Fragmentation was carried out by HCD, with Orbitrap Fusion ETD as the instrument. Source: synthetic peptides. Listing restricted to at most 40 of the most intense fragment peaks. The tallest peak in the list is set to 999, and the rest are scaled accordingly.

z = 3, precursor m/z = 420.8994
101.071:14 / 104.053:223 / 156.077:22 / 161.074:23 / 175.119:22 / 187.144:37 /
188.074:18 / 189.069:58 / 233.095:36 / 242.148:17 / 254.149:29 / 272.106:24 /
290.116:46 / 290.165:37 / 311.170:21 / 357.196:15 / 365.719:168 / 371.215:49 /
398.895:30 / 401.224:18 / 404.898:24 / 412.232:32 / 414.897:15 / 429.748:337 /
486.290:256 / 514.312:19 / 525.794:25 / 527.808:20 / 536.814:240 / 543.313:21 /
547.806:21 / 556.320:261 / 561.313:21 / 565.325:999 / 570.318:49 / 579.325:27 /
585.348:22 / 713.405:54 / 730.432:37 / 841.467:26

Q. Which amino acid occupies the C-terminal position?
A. Arginine [R].

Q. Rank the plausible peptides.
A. MGTLQGAALRSR
Assignment confidence: 0.99

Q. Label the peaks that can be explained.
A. Imm-Q 101.07, Imm-M 104.05, a2 161.07, y1 175.12, b2 189.07, int. LQ 242.15, b3-H2O 272.11, b3 290.12, y7²⁺ 365.72, y3-NH3 401.22, precursor-H2O³⁺ 414.90, y8²⁺ 429.75, y9²⁺ 486.29, y4-NH3 514.31, y10-H2O²⁺ 527.81, y10²⁺ 536.81, y11-H2O²⁺ 556.32, y11²⁺ 565.33, y5-NH3 585.35, y7-NH3 713.41, y7 730.43, y8-NH3 841.47

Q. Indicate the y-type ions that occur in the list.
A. y1, y7, y8, y9, y10 and y11.